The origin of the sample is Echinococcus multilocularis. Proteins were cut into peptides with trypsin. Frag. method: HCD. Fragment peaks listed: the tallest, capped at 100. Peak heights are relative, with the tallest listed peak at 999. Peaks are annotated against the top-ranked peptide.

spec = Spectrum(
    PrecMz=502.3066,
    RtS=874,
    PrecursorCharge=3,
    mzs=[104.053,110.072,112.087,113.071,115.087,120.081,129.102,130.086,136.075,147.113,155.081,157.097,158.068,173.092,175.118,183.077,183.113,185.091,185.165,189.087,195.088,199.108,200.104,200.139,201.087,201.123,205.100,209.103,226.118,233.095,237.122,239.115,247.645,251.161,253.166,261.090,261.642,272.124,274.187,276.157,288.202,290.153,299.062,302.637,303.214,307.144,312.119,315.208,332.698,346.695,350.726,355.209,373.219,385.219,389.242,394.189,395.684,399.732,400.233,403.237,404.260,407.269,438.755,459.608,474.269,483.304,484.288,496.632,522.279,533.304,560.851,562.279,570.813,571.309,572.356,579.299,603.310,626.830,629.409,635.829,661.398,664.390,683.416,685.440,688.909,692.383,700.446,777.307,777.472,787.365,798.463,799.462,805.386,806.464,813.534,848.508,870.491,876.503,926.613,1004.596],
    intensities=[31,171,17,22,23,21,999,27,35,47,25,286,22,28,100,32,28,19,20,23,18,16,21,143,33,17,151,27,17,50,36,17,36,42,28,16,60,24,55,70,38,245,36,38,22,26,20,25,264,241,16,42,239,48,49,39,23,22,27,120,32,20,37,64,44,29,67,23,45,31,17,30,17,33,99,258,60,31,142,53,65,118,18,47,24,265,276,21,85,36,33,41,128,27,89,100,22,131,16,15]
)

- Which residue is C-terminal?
  Lysine, K.

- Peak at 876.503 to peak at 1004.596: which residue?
  Taking the difference yields 128.093, in agreement with lysine (K), residue mass 128.095.

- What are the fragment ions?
  129.102 → y1-H2O
700.446 → y6
692.383 → b6
579.299 → b5
290.153 → b5++
346.695 → b6++
110.072 → Imm-H
629.409 → y5
876.503 → b8
403.237 → b7++
664.390 → a6
848.508 → a8
813.534 → y7
484.288 → y4-NH3
261.642 → b4++
385.219 → b3
147.113 → y1
522.279 → b4
355.209 → internal PTR
251.161 → y4++
438.755 → b8++
404.260 → y3
562.279 → b5-NH3
483.304 → y4-H2O
253.166 → b2-NH3
130.086 → y1-NH3
315.208 → y5++
496.632 → prec-NH3+++
303.214 → y2
407.269 → y7++
683.416 → y6-NH3
560.851 → y10++
112.087 → Imm-R-NH3
926.613 → y8
350.726 → y6++
1004.596 → b9

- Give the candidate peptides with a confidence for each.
  LRDHGLLAKPTRK (99%)